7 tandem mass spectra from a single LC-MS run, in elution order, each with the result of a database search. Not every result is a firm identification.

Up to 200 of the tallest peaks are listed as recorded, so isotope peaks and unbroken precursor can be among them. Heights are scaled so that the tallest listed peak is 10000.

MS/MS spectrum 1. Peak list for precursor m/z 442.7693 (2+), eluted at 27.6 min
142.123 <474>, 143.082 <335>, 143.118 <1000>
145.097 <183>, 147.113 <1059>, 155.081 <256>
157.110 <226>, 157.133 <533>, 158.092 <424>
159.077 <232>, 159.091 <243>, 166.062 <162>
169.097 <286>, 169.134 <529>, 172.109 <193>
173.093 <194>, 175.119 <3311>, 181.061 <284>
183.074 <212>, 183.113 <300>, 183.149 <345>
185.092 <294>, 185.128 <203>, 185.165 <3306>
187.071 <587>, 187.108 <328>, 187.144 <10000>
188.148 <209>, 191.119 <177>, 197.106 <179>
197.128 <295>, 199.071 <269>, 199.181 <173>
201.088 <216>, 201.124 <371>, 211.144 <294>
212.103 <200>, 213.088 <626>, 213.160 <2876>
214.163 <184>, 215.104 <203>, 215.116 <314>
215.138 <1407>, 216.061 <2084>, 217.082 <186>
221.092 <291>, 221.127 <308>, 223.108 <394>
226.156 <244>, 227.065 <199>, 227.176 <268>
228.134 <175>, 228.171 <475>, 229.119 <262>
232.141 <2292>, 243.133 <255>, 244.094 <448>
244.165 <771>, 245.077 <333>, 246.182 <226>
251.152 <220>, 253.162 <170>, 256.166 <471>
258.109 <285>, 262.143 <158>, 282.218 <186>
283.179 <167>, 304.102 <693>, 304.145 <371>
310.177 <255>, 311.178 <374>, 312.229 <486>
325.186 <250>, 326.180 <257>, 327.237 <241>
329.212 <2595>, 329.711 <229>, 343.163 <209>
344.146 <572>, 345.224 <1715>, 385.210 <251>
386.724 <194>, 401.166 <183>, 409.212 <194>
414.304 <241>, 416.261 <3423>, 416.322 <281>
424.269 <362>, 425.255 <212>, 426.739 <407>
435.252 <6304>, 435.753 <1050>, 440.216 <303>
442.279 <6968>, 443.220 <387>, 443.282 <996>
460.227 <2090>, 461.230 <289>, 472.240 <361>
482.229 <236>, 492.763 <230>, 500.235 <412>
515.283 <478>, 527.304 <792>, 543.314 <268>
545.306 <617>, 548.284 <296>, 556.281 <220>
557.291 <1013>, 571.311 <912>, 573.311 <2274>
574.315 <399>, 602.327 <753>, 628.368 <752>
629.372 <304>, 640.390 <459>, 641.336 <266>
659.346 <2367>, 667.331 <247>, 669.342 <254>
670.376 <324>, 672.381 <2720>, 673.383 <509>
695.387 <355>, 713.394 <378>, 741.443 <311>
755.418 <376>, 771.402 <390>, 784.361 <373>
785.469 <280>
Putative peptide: VLVIGNGGR (confidence 80%); alternatively something unlisted (confidence 20%)
Peak annotations:
mz,ion
175.119,y1
185.165,a2
213.160,b2
672.381,y7
232.141,y2
573.311,y6
460.227,y5
673.383,y7 isotope
312.229,b3
158.092,y1-17
574.315,y6 isotope
215.116,y2-17
461.230,y5 isotope
785.469,y8
157.110,y1-18
556.281,y6-17
214.163,b2 isotope
Probable co-eluting peptide: VKVDEVGGEALGR/3 at m/z 443.58, with b2 228.171, b3 327.237, y3 345.224, y4 416.261, y5 545.306, b5 571.311, y6 602.327, y7 659.346, b6 670.376

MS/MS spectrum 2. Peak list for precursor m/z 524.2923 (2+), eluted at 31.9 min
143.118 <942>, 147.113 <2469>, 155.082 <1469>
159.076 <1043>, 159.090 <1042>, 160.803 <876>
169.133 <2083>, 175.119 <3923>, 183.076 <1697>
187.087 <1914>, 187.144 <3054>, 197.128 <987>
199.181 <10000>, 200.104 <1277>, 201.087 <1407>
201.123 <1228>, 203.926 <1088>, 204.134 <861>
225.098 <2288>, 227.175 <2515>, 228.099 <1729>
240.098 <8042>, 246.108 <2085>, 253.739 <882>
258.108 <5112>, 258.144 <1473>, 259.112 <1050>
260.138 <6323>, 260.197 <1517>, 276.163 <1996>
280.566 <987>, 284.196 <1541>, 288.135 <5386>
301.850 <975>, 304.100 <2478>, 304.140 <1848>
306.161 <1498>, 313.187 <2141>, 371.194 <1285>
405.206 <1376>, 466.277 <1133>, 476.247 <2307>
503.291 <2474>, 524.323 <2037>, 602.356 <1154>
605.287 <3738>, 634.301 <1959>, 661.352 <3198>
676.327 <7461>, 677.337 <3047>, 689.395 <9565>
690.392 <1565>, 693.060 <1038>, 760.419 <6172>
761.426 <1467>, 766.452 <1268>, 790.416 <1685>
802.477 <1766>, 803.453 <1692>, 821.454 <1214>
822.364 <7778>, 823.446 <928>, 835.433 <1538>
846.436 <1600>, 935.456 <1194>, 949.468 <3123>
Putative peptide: SGTISVNTLR (confidence 80%); alternatively something unlisted (confidence 20%)
Peak annotations:
mz,ion
689.395,y6
175.119,y1
503.291,y4
246.108,b3
802.477,y7
228.099,b3-18
690.392,y6 isotope
602.356,y5

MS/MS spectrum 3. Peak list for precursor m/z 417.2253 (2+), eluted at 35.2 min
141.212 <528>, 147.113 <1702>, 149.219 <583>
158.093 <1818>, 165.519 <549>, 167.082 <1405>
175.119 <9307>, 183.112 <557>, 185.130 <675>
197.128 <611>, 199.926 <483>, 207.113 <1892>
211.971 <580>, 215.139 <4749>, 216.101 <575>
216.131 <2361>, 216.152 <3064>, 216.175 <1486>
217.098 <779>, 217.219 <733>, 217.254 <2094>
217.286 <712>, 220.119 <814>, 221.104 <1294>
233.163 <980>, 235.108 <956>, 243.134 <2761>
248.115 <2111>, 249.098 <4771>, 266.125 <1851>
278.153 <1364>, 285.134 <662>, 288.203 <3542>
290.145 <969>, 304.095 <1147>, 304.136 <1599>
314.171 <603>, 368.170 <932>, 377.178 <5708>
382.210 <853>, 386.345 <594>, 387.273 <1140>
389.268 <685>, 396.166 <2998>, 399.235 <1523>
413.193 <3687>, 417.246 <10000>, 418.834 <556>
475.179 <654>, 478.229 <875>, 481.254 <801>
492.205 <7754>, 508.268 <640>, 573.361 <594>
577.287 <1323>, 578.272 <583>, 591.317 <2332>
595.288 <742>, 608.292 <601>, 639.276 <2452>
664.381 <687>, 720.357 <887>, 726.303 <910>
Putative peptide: LELAEMK (confidence 75%); alternatively something unlisted (confidence 25%)
Peak annotations:
mz,ion
215.139,a2
243.134,b2
591.317,y5
147.113,y1
278.153,y2
720.357,y6
478.229,y4
Probable co-eluting peptide: QHFISFDSDR/3 at m/z 417.86, with y1 175.119, b2 266.125, y2 290.145, y3 377.178, b3 413.193, y4 492.205, y5 639.276, y6 726.303

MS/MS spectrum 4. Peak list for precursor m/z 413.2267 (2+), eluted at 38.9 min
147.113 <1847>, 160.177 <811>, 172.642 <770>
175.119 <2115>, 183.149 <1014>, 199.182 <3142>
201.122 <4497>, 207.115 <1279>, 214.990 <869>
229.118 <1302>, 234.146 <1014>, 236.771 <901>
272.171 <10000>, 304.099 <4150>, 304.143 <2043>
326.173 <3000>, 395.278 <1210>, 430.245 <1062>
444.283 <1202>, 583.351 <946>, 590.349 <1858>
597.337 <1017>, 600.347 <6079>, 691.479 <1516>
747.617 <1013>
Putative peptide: DLPLDPR (confidence 40%); alternatively something unlisted (confidence 60%)
Peak annotations:
mz,ion
272.171,y2
201.122,a2
326.173,b3
175.119,y1
229.118,b2
597.337,y5

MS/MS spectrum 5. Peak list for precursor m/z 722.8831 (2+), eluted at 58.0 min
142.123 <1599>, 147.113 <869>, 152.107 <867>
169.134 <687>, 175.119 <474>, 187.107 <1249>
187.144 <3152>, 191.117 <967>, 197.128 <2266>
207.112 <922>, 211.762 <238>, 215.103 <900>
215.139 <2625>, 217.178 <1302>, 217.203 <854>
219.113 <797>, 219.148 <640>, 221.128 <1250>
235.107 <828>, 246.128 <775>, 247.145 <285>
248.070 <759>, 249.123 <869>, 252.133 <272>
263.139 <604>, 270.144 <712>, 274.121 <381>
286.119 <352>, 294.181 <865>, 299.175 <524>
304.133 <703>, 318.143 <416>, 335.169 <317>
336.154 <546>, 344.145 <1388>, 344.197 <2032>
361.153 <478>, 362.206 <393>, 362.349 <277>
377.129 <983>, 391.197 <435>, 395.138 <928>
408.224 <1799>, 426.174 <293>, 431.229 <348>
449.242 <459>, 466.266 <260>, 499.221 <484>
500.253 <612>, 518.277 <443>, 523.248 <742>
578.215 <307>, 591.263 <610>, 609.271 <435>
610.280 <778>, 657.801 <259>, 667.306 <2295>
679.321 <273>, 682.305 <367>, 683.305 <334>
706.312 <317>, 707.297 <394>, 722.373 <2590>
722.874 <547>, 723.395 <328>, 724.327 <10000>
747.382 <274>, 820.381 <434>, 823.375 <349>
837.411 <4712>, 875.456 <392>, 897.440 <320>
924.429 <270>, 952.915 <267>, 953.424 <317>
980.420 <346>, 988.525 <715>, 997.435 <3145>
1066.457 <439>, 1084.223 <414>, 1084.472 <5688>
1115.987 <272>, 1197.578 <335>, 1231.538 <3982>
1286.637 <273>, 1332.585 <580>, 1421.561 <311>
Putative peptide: DVEILQQTIEEK (confidence 60%); alternatively something unlisted (confidence 40%)
Peak annotations:
mz,ion
344.145,b3
187.107,a2
215.103,b2
147.113,y1
988.525,y8
722.874,prec^2+
518.277,y4
875.456,y7
747.382,y6

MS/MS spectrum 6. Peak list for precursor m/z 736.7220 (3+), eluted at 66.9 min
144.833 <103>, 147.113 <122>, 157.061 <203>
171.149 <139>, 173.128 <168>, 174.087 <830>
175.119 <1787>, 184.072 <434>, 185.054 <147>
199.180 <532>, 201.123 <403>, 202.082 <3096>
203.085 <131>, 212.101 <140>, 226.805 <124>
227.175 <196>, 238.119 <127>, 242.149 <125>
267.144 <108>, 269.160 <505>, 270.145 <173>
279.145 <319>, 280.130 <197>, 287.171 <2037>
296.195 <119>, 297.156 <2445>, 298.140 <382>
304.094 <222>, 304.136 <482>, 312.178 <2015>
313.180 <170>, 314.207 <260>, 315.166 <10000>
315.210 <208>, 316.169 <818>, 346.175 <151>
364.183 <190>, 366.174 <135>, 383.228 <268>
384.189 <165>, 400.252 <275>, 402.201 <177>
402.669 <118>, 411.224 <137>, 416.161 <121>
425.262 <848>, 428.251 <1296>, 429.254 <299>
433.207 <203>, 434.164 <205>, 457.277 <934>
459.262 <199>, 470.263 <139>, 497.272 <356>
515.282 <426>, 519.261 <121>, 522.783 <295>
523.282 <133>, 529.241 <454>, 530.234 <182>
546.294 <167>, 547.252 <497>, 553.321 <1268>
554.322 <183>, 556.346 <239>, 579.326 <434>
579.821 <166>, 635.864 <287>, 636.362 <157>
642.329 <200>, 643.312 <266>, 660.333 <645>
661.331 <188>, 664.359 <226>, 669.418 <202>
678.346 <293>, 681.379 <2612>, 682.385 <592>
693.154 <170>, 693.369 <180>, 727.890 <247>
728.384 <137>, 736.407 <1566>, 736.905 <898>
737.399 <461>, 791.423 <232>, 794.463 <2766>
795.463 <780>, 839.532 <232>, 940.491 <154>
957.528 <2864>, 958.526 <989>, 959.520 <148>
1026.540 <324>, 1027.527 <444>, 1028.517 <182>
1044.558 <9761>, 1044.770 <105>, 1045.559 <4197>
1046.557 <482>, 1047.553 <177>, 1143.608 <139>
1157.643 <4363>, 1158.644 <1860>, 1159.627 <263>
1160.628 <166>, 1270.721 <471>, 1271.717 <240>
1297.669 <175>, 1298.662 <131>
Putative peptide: SGGLLPDPPRSSYLEGPRGPR (confidence 65%); alternatively something unlisted (confidence 35%)
Peak annotations:
mz,ion
315.166,b4
1044.558,y9
1045.559,y9 isotope
202.082,b3
297.156,b4-18
287.171,a4
175.119,y1
428.251,b5
174.087,a3
316.169,b4 isotope
199.180,internal-LL-28
1046.557,y9 2nd isotope
1027.527,y9-17
184.072,b3-18
1026.540,y9-18
429.254,b5 isotope
522.783,y9^2+
400.252,a5
227.175,internal-LL
1047.553,y9 3rd isotope
940.491,b18^2+
523.282,y9^2+ isotope
203.085,b3 isotope

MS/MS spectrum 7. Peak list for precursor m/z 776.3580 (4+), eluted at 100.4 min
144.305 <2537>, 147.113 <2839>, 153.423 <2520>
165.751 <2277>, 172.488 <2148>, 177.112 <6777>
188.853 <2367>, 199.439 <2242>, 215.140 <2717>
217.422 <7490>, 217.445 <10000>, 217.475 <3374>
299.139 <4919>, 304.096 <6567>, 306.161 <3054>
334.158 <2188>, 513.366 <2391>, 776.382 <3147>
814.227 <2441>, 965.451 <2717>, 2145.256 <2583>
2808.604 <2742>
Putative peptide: unknown

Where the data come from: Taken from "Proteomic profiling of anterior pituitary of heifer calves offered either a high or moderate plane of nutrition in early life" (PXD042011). Sample species: Bos taurus. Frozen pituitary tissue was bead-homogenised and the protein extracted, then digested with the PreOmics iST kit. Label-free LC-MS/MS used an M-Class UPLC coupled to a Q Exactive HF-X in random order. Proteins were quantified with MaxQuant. Experimental condition: material: anterior pituitary; time: 21 weeks of age. Proteins were proteolysed with trypsin. The fragmentation method was HCD.